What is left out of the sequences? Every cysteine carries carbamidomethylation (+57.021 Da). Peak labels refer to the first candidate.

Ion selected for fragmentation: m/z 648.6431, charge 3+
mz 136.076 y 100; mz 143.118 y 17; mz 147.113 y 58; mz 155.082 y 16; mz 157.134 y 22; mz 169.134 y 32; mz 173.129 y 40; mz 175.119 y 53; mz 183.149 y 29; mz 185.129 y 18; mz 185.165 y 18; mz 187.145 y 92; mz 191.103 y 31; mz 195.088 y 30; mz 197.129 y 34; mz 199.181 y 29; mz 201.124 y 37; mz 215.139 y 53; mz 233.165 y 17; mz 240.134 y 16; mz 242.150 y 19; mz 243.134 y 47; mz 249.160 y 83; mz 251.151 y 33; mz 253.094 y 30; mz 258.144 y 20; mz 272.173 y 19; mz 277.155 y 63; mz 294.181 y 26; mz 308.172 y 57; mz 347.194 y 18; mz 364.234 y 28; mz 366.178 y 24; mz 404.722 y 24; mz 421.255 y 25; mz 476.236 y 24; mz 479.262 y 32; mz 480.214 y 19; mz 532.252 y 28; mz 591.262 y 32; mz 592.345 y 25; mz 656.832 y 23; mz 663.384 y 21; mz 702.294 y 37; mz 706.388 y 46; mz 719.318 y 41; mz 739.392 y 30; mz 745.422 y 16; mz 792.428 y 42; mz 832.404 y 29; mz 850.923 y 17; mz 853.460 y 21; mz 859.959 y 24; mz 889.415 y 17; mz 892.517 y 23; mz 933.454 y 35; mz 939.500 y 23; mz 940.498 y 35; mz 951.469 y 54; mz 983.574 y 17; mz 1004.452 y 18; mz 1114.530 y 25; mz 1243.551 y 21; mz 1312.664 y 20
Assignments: 191.103: y2; 532.252: y5; 889.415: y8; 364.234: b3; 479.262: b4; 240.134: b4++; 592.345: b5; 706.388: b6; 853.460: b7; 940.498: b8; 199.181: a2
Possible peptides: {"LLHDLNFSDDEIHGFTA": "confident"}
PTMs: none; Molecular formula: C87H126N22O29; Monoisotopic mass: 1942.9061 Da; Error: +0.7 ppm; Cleavages seen: 9 of 16; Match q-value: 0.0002; From protein: Cytochrome b5 reductase 4 (Cyb5r4, Q3TDX8); Organism: Mus musculus; Neutral mass: 1942.907 Da; Residues the ladder does not order: L1-H3, D10-I12, H13-F15, T16-A17
Probable second peptide in the scan: LGHILEEFATLQDEAEK/3 at m/z 648.33, with 147.113: y1; 308.172: b3; 347.194: y3; 421.255: b4; 476.236: y4; 591.262: y5; 663.384: b6; 719.318: y6; 792.428: b7; 832.404: y7; 933.454: y8; 939.500: b8

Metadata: Organism of origin: Mus musculus. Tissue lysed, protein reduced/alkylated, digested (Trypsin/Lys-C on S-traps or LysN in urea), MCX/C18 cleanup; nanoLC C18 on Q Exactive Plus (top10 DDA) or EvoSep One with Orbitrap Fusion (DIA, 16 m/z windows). Sample conditions: genotype: wild type. The digest was prepared with trypsin. These are HCD spectra.